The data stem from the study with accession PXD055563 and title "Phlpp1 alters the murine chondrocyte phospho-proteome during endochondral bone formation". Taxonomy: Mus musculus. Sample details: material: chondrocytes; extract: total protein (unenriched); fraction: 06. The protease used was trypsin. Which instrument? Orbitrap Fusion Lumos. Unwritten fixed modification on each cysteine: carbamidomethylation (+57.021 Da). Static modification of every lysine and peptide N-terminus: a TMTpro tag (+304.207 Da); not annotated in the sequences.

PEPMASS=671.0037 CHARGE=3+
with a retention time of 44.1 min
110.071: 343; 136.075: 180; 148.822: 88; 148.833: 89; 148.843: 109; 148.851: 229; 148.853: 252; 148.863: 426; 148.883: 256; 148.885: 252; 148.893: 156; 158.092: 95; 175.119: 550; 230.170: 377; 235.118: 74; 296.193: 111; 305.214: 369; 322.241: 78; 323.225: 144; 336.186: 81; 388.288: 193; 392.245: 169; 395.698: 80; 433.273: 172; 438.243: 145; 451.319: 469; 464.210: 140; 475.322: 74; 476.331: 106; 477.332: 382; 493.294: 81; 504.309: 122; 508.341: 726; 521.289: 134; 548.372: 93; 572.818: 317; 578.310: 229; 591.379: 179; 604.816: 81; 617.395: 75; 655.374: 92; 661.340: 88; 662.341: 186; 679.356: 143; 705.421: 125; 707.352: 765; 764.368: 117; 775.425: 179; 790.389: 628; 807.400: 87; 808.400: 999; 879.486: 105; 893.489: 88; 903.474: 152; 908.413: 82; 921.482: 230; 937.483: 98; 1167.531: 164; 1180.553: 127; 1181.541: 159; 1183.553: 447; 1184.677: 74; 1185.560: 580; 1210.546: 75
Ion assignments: b5 = 808.40; b4 = 707.35; y2 = 508.34; b5-H2O = 790.39; y1 = 451.32; cleaved tag = 305.21; b6 = 921.48; b3 = 578.31; y3-CH4SO = 591.38; b1 = 392.25; b6-H2O = 903.47; a4 = 679.36; b2 = 521.29; y4-CH4SO = 705.42; y6-CH4SO = 879.49; y3 = 655.37; a6 = 893.49; a2 = 493.29
Candidate: SEGETIM(+15.99)SSNM(+15.99)GK
P(correct): 99%
Other contenders: none
Modifications: oxidation on M7 and oxidation on M11 | Formula: C69[13C]14H141N17[15N]4O31S2 | Precursor mass error: -0.1 ppm | Intensity explained: 41% | Bonds covered: 9 of 12 | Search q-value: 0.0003 | Protein: Coatomer subunit delta (Arcn1, Q5XJY5) | Organism: Mus musculus | Order taken from the database: M7-N10